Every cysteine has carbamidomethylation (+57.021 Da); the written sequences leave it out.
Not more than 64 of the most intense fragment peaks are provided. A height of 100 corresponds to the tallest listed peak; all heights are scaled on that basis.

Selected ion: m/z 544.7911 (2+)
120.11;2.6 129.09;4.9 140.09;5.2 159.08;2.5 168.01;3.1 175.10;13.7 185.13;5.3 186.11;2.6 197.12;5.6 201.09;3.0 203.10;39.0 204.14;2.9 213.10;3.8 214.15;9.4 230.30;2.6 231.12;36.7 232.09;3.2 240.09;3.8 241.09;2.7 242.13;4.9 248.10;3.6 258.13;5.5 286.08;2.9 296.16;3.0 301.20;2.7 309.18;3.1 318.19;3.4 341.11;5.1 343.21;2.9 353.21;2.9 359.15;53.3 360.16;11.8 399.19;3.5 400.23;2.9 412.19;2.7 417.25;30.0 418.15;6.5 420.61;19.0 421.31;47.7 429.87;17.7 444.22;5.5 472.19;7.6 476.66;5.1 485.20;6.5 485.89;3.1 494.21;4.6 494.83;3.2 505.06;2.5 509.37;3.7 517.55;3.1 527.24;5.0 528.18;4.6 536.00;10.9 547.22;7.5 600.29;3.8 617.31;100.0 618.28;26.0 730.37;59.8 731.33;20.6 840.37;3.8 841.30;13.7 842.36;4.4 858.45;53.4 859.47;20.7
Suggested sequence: TEQIAEGGKR (0.99)
Formula: C44H77N15O17; Precursor error: +5.0 ppm; Share of listed intensity explained: 73%; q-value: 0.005; Specificity: one end was not made by the enzyme
Annotation:
617.31: y6
730.37: y7
858.45: y8
359.15: b3
203.10: a2
231.12: b2
417.25: y4
618.28: y6 13C
859.47: y8 13C
731.33: y7 13C
420.61: y8-H2O^2
429.87: y8^2
175.10: y1
360.16: y3
536.00: parent-H2O^2
472.19: b4
418.15: y4 13C
444.22: a4
341.11: b3-H2O
213.10: b2-H2O
840.37: y8-H2O
600.29: y6-NH3
399.19: y4-H2O
309.18: y6^2
343.21: y3-NH3

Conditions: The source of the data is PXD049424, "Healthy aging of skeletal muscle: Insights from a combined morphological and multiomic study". Organism(s): Homo sapiens. Sample conditions: material: skeletal muscle biopsy; clinical group: healthy (no neuromuscular disorder); extract: whole tissue protein lysate, tryptic digest. The proteins were cleaved with trypsin. The peptide ions were fragmented by HCD; the mass spectrometer was Orbitrap Fusion Lumos. MS2 resolution: low (0.5 m/z tolerance).